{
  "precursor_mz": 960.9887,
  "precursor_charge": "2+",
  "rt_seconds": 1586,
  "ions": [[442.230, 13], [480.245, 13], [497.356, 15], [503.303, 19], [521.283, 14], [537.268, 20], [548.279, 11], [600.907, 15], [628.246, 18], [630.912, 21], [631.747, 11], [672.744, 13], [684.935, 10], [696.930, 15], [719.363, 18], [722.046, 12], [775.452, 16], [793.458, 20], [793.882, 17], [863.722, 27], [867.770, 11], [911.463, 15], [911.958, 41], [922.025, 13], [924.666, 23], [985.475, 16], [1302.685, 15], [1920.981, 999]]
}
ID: VPYSTATGYTSKYVNAAK
Confidence in the match: toss-up
Measured neutral mass: 1919.963 Da
Fragment annotation:
p	1920.981
y7	793.458
y12	1302.685
y17^2	911.463
b5	548.279

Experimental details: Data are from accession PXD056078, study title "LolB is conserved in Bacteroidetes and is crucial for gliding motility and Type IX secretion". This one is from Flavobacterium johnsoniae. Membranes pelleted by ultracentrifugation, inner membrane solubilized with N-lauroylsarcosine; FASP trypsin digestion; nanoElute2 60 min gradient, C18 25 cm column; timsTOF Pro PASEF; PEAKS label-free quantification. The enzyme used for digestion was trypsin. Acquisition was done on timsTOF Pro.